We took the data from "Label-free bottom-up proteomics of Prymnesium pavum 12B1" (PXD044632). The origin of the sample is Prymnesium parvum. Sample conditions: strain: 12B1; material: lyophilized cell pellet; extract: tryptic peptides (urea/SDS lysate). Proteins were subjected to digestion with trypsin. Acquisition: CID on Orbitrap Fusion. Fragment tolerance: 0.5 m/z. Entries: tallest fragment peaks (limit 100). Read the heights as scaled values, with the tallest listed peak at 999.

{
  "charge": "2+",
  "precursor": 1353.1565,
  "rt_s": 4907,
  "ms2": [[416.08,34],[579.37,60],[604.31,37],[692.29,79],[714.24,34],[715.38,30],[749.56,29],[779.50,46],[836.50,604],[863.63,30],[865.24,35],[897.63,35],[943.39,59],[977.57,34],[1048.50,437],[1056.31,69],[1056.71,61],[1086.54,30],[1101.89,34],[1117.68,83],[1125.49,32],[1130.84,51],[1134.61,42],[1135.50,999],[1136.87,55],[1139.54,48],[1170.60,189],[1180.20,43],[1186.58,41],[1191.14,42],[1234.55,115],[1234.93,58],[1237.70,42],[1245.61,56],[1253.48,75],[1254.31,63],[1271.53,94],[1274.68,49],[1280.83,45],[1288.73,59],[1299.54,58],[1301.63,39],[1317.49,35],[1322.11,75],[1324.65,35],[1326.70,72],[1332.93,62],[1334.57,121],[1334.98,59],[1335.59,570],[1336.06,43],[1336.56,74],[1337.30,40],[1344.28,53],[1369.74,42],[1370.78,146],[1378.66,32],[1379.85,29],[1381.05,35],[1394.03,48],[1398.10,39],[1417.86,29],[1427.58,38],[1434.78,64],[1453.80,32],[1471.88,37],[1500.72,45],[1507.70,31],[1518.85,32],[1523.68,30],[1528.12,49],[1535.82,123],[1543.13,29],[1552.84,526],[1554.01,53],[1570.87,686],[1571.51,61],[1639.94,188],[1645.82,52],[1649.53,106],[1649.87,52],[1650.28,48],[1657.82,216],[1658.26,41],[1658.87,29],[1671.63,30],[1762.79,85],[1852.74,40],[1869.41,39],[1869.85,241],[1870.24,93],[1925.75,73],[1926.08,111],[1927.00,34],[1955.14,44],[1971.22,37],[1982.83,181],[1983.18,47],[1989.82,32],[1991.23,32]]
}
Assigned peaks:
| m/z | ion |
|---|---|
| 579.37 | y6 |
| 692.29 | y7 |
| 779.50 | y8 |
| 836.50 | y9 |
| 1048.50 | y11 |
| 1135.50 | y12 |
| 1234.55 | y13 |
| 1335.59 | y14 |
| 1434.78 | y15 |
| 1535.82 | y16 |
| 1649.53 | y17 |
| 1762.79 | y18 |
| 1926.08 | y19 |
| 1982.83 | y20 |
| 1139.54 | y23^2+ |
| 1245.61 | y25^2+ |
| 943.39 | b9 |
| 1056.71 | b10 |
| 1170.60 | b11 |
| 1271.53 | b12 |
| 1370.78 | b13 |
| 1471.88 | b14 |
| 1570.87 | b15 |
| 1657.82 | b16 |
| 1869.85 | b18 |
| 604.31 | b6-H2O |
| 1253.48 | b12-H2O |
| 1453.80 | b14-H2O |
| 1552.84 | b15-H2O |
| 1639.94 | b16-H2O |
| 1254.31 | b12-H2O 13C |
| 1554.01 | b15-H2O 13C |
Sequence: TNLVGHTGYLNTVTVSPDGSLC(cam)ASGGK
Confidence: 99%
Runners-up: nothing close
Modified residues: carbamidomethylation on C22
Explained intensity: 67%
Cleavages seen: 16 of 26
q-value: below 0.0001
Organism: Prymnesium parvum